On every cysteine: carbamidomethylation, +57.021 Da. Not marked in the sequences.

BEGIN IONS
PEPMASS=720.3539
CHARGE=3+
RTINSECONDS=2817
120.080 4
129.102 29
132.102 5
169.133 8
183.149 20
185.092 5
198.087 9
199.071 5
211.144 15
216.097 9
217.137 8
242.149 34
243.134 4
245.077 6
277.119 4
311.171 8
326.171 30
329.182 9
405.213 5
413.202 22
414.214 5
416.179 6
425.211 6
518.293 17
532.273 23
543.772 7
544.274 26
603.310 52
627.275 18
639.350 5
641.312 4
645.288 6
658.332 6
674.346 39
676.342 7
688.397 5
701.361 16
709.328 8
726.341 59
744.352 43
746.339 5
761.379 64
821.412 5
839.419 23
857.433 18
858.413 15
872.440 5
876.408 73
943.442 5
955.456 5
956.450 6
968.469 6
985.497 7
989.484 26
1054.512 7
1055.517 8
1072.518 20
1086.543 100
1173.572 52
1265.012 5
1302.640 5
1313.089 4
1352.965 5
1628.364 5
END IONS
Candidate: EAKNSDVLQSPLDSAARDEL picked at isotope +1
Reliability: 0.90
Modified residues: none | Source protein: Procollagen galactosyltransferase 1 (COLGALT1, Q8NBJ5) | Protein positions: 603-622 | Precursor neutral mass: 2158.040 Da (M+1 peak) | Residues whose order the peaks leave open: E1-K3, N4-D6, R17-E19
Matched peaks: 1086.543 y10 | 876.408 y8 | 761.379 y7 | 726.341 b7-H2O | 603.310 y5 | 1173.572 y11 | 744.352 b7 | 674.346 y6 | 242.149 internal LQ | 326.171 internal PLD | 544.274 y10++ isotope | 989.484 y9 | 839.419 b8-H2O | 532.273 y4 | 413.202 internal SPLD | 1072.518 b10 | 183.149 internal PL-CO | 857.433 b8 | 627.275 b6-H2O | 211.144 internal PL | 198.087 internal QS-H2O | 216.097 internal QS | 329.182 b3 | 311.171 b3-H2O | 1055.517 b10-H2O isotope | 1054.512 b10-H2O | 543.772 y10++ | 985.497 b9 | 245.077 internal DE | 645.288 b6 | 416.179 internal NSDV | 425.211 b4-H2O | 968.469 b9-NH3 | 132.102 y1 | 185.092 internal SP | 243.134 y2-H2O

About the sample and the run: Organism of origin: Homo sapiens. The method of fragmentation was HCD.